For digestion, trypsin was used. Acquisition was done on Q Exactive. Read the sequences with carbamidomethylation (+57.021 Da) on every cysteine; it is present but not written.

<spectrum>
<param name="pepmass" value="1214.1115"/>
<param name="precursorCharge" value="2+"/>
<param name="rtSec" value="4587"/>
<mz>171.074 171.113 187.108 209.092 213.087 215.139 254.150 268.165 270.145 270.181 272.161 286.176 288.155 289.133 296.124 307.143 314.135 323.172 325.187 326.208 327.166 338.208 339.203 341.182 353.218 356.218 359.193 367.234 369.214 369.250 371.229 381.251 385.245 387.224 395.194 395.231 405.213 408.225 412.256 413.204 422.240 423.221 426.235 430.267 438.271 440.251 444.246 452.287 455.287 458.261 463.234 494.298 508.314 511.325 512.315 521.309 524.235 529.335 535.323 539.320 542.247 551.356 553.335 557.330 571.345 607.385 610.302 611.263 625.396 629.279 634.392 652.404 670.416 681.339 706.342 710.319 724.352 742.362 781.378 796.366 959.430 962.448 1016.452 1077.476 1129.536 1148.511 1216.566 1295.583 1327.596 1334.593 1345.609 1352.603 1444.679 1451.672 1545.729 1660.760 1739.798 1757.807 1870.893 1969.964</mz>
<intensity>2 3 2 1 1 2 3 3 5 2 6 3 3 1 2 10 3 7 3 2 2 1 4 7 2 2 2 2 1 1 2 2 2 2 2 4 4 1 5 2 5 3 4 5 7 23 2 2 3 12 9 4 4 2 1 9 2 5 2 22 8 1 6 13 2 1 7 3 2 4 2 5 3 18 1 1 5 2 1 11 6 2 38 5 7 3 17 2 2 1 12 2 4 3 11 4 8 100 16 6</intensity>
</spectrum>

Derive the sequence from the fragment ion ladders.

Precursor neutral mass is 2426.208 Da (m/z 1214.1115, charge state 2+).

y series read C-terminus first; origin at water plus a proton (19.018):
y2 307.143: +288.125 = a mass that would fit C(+57.02) + K
y? 463.234: +156.091 = a mass that would fit R, or G + V
y? 610.302: +147.068 = F
y? 681.339: +71.037 = A
y? 796.366: +115.027 = D
y? 959.430: +163.064 = Y
y? 1016.452: +57.022 = G
y? 1129.536: +113.084 = L/I
y? 1216.566: +87.030 = S
y? 1345.609: +129.043 = E
y? 1444.679: +99.070 = V
y? 1545.729: +101.050 = T
y? 1660.760: +115.031 = D
y? 1757.807: +97.047 = P
y? 1870.893: +113.086 = L/I
y? 1969.964: +99.071 = V
Delta (MH+ - last y): 457.25 = a stretch that the mass alone does not identify

b series from the N-terminal end, starting value H+ (1.007):
b2 171.113: +170.106 = a mass that would fit A + V, or G + L/I
b3 272.161: +101.048 = T
b4 359.193: +87.032 = S
b5 458.261: +99.068 = V
b6 557.330: +99.069 = V
b7 670.416: +113.086 = L/I

These singly charged ions give only part of the sequence: <170.106>TSVVLPDTVESLGYDAF<156.091><288.125>. I and L are not distinguished.

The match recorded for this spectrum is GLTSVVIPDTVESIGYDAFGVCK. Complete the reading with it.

170.106: GL, 170.106 by calculation
156.091: GV, 156.090 by calculation
288.125: C[Carbamidomethyl]K, 288.126 by calculation
The peptide's calculated mass is 2426.204 Da.

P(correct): 0.99
Labelled peaks:
  171.113 b2
  187.108 SV internal
  213.087 PD internal
  215.139 LT internal
  254.150 b3-H2O
  268.165 SVV-H2O internal
  270.145 TSV-H2O internal
  272.161 b3
  286.176 SVV internal
  288.155 TSV internal
  289.133 y2-H2O
  296.124 PDT-H2O internal
  307.143 y2
  314.135 PDT internal
  341.182 b4-H2O
  359.193 b4
  387.224 TSVV internal
  413.204 PDTV internal
  430.267 a5
  440.251 b5-H2O
  458.261 b5
  463.234 y4
  529.335 a6
  539.320 b6-H2O
  542.247 PDTVE internal
  557.330 b6
  610.302 y5
  629.279 PDTVES internal
  652.404 b7-H2O
  670.416 b7
  681.339 y6
  796.366 y7
  959.430 y8
  1016.452 y9
  1129.536 y10
  1216.566 y11
  1327.596 y12-H2O
  1345.609 y12
  1444.679 y13
  1545.729 y14
  1660.760 y15
  1739.798 y16-H2O
  1757.807 y16
  1870.893 y17
  1969.964 y18